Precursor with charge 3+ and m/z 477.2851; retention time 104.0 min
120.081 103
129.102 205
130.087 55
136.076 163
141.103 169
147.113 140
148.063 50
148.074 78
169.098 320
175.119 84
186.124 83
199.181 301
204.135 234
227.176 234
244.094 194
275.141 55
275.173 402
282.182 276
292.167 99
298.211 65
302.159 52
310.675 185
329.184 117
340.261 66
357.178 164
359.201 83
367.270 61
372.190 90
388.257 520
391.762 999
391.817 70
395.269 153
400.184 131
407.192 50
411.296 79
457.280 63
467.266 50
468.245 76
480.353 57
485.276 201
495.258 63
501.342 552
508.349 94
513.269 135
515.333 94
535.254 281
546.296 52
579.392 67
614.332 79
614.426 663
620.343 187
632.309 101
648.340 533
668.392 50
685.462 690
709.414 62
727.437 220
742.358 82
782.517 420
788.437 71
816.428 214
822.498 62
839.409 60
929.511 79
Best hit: YKDAGIPAIILAGK (confidence 0.99)
Modified residues: none; Calculated mass: 1428.8341 Da; Mass error: -0.4 ppm; Share of listed intensity explained: 78%; Bond coverage: 11 of 13; Organism: Caenorhabditis elegans; Measured neutral mass: 1428.833 Da; Residues whose order the peaks leave open: Y1-K2, A4-G5
Peak labels: 147.113 is y1; 204.135 is y2; 275.173 is y3; 388.257 is y4; 501.342 is y5; 614.426 is y6; 685.462 is y7; 782.517 is y8; 391.762 is y8^2; 292.167 is b2; 407.192 is b3; 535.254 is b5; 648.340 is b6; 816.428 is b8; 929.511 is b9; 129.102 is y1-H2O; 130.087 is y1-NH3; 186.124 is y2-H2O; 275.141 is b2-NH3; 620.343 is a6; 788.437 is a8; 141.103 is internal-PA-CO; 169.098 is internal-PA; 199.181 is internal-II-CO; 227.176 is internal-II; 244.094 is internal-DAG; 282.182 is internal-IPA; 298.211 is internal-AII; 340.261 is internal-IIL; 357.178 is internal-DAGI; 372.190 is internal-KDAG; 395.269 is internal-IPAI; 411.296 is internal-AIIL; 508.349 is internal-PAIIL; 579.392 is internal-PAIILA; 136.076 is imm Y

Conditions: The material is from Caenorhabditis elegans. The sample: material: whole body; genotype: wild type; treatment: Escherichia coli OP50 (control); time: 12 h post L4 (young adult); medium: peptone-free medium plates. Proteins were cut into peptides with trypsin. Mass spectrometer Orbitrap Fusion Lumos, fragmentation HCD.